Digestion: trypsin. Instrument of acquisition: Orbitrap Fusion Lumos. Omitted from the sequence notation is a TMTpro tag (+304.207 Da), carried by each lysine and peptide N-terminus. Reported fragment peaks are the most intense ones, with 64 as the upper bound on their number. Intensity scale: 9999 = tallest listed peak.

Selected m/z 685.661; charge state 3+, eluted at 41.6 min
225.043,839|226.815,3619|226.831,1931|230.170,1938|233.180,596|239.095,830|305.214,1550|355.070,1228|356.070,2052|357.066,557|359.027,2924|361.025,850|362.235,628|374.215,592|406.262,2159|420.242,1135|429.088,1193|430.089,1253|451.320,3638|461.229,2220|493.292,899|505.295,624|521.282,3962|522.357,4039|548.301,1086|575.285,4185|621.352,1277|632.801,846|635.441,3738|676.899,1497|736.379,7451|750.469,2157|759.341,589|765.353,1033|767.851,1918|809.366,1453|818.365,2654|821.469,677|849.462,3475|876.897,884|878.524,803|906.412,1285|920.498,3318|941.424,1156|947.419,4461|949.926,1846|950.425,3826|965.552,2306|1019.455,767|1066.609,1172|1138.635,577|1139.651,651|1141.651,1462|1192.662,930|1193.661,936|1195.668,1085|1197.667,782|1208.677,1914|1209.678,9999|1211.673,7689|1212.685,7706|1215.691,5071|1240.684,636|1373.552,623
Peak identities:
374.215,y3 +AQR
521.282,y4 +F
765.353,y6 +ED
461.229,y7(2+) +R
575.285,y9(2+) +ID
632.801,y10(2+) +D
818.365,y13(2+) +QNE
420.242,b1 +D
548.301,b2 +Q
906.412,b5 +NED
767.851,b10(2+)
876.897,b12(2+) +FA
1019.455,y8-NH3
809.366,y13-H2O(2+)
759.341,b10-NH3(2+)
305.214,intact tag
Match: DQNEDIDREDFAQR
Match confidence: 99%
PTMs: only the fixed ones; Elemental formula: C78[13C]7H132N24[15N]2O33; Share of listed intensity explained: 19%; Backbone bonds with an ion: 9 of 13; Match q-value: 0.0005; Measured neutral mass: 2053.961 Da; Stretches of unproven order: N3-E4, I6-D7, E9-D10, Q13-R14
Probably co-isolated: TSQDIAK, 2+, precursor 685.91. Ions: y1 451.320, b2 493.292, y2 522.357, b3 621.352, y3 635.441, b4 736.379, y4 750.469, b5 849.462, y5 878.524, b6 920.498, y6 965.552